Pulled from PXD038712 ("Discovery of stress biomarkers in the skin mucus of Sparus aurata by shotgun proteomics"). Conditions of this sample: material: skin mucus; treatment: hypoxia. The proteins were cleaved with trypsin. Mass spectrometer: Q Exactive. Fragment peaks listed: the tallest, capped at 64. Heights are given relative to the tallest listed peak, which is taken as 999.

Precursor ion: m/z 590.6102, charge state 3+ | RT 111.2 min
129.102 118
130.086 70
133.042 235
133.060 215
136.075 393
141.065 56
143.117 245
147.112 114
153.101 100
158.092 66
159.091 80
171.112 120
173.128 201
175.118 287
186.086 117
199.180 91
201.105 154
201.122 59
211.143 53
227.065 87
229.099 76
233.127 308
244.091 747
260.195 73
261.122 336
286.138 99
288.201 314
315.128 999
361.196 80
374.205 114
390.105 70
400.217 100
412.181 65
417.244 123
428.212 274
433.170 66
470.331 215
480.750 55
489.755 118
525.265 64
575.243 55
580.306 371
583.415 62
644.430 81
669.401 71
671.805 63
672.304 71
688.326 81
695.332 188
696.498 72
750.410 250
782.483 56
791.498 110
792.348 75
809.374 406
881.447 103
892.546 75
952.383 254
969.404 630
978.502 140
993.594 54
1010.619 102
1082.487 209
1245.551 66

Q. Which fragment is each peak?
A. y1 (175.118), y2 (288.201), y3 (417.244), y4 (580.306), y5 (695.332), y6 (809.374), y7 (969.404), y8 (1082.487), y9 (1245.551), y10++ (671.805), b2 (244.091), b3 (315.128), b4 (428.212), b5 (525.265), b6 (688.326), y1-NH3 (158.092), y3-NH3 (400.217), y6-NH3 (792.348), y7-NH3 (952.383), b2-NH3 (227.065), internal IP (211.143), internal PY-CO (233.127), internal PY (261.122), internal IPY (374.205), internal C(+57.02)ND (390.105), imm(C(cam)) (133.042), imm(Y) (136.075), y10++ iso1 (672.304)

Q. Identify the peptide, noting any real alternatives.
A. DQAIPYIC(+57.02)NDYEIR
ID confidence: 99%
Further peaks fit a co-eluting peptide: AVDAQLLPLIK (2+), giving y1 (147.112), b2 (171.112), y2 (260.195), b3 (286.138), y4 (470.331), y5 (583.415), y6 (696.498), y9 (1010.619)